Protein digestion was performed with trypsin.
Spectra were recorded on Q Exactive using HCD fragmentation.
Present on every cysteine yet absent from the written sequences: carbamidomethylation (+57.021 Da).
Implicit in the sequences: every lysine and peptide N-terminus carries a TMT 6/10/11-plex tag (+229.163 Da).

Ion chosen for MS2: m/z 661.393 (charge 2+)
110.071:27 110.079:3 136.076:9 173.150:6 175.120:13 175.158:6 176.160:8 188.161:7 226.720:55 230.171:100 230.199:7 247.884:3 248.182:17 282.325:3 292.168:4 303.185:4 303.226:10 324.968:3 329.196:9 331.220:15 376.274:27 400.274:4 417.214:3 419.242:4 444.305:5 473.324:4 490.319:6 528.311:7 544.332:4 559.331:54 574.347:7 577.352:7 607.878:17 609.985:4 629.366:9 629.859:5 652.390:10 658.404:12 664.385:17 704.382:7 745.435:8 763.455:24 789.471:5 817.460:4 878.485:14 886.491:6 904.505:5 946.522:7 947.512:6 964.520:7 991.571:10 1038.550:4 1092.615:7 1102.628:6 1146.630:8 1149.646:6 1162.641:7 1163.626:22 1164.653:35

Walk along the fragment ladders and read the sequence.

With m/z 661.393 and charge 2+, the precursor has a neutral mass of 1320.771 Da.

Reading the y ions from the C-terminus, with water plus a proton (19.018) as the start:
y1 376.274: +357.256 = K(+229.16)
y2 490.319: +114.045 = N
y3 577.352: +87.033 = S
y4 664.385: +87.033 = S
y5 763.455: +99.070 = V
y6 878.485: +115.030 = D
y7 991.571: +113.086 = L/I
The last y ion falls 330.21 short of MH+, which corresponds to T with the terminal +229.16

From a start of one proton (1.007), the b ions read from the N-terminal end:
b1 331.220: +330.213 = T with the terminal +229.16
b2 444.305: +113.085 = L/I
b3 559.331: +115.026 = D
b4 658.404: +99.073 = V
b5 745.435: +87.031 = S
b7 946.522: +201.087 = a gap (could be N + S, in either order)
MH+ - H2O - last b ion: 357.25 = K(+229.16)

The matched sequence, TLDVSSNK, has a theoretical mass of 1320.765 Da. The ladders do not distinguish L from I.

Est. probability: 90%
Ion assignments:
ion	m/z
whole tag	230.17
a1	303.23
b1	331.22
y1	376.27
b2	444.31
y2	490.32
b3	559.33
y3	577.35
p-H2O²⁺	652.39
b4	658.40
y4	664.39
b5	745.44
y5	763.46
y6	878.49
b7	946.52
b7 iso1	947.51
y7	991.57